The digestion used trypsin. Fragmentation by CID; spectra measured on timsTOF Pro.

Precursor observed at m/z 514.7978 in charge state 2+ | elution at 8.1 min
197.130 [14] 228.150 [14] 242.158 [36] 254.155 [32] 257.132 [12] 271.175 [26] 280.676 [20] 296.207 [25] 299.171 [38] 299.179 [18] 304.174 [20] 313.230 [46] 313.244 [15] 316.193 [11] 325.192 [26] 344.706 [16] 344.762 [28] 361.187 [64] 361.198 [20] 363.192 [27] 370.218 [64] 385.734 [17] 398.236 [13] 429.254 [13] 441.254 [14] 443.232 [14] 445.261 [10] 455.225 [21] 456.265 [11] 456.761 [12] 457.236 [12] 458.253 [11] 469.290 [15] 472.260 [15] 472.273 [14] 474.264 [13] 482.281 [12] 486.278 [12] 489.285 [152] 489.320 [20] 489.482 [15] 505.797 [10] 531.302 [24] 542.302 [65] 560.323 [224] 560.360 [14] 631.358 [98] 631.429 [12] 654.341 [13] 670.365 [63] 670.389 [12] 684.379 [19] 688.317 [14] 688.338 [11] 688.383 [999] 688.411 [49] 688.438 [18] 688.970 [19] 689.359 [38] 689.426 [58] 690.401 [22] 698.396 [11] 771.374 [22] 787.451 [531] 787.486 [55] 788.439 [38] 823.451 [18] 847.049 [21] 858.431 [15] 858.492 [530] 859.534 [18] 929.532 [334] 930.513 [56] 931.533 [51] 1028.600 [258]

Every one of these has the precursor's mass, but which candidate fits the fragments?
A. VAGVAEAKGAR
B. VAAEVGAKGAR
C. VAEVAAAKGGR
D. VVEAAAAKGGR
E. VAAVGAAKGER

E. Matched fragment ions of the b and y series: 4 for A, 3 for B, 2 for C, 1 for D and 8 for E.

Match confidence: 99%
Fragment matches: y3 = 361.187; y10-18^2+ = 456.265; y10-17^2+ = 456.761; b6 = 469.290; y4-17 = 472.260; y4 = 489.285; precursor-18^2+ = 505.797; y5 = 560.323; y6 = 631.358; y7-18 = 670.365; y7 = 688.383; y8 = 787.451; y9 = 858.492; y10 = 929.532; precursor = 1028.600